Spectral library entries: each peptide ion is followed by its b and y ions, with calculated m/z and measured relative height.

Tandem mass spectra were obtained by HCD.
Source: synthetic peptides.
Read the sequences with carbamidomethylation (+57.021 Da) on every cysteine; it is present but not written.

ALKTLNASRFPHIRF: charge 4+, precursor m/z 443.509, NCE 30
[
* ion 729.902: 1000 [y12++]
* ion 622.836: 830 [y10++]
* ion 529.635: 780 [y13+++]
* ion 530.296: 540 [y8++]
* ion 679.378: 490 [y11++]
* ion 166.086: 470 [y1]
* ion 565.815: 370 [y9++]
* ion 435.271: 210 [y3]
* ion 185.128: 130 [b2]
* ion 486.937: 130 [y12+++]
* ion 567.330: 130 [y14+++]
* ion 669.383: 80 [y5]
* ion 551.822: 60 [b10++]
* ion 572.330: 60 [y4]
* ion 816.452: 60 [y6]
* ion 453.254: 50 [y11+++]
* ion 793.949: 50 [y13++]
* ion 322.187: 40 [y2]
* ion 335.195: 40 [y5++]
* ion 377.545: 40 [y9+++]
* ion 414.271: 40 [b4]
* ion 535.983: 40 [b14+++]
]

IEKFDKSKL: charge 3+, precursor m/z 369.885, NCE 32
[
* ion 737.419: 1000 [y6]
* ion 488.777: 618 [b8++]
* ion 475.324: 559 [y4]
* ion 347.229: 515 [y3]
* ion 590.351: 500 [y5]
* ion 260.197: 485 [y2]
* ion 132.102: 382 [y1]
* ion 433.261: 353 [y7++]
* ion 497.782: 191 [y8++]
* ion 243.134: 118 [b2]
* ion 295.679: 59 [y5++]
* ion 518.297: 29 [b4]
* ion 865.514: 29 [y7]
* ion 238.166: 15 [y4++]
]

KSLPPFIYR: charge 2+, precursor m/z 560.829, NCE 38
[
* ion 792.440: 1000 [y6]
* ion 695.388: 420 [y5]
* ion 992.556: 360 [y8]
* ion 396.724: 200 [y6++]
* ion 905.524: 170 [y7]
* ion 175.119: 120 [y1]
* ion 348.197: 100 [y5++]
* ion 598.335: 70 [y4]
* ion 216.134: 50 [b2]
* ion 329.218: 50 [b3]
* ion 451.266: 40 [y3]
* ion 338.182: 30 [y2]
]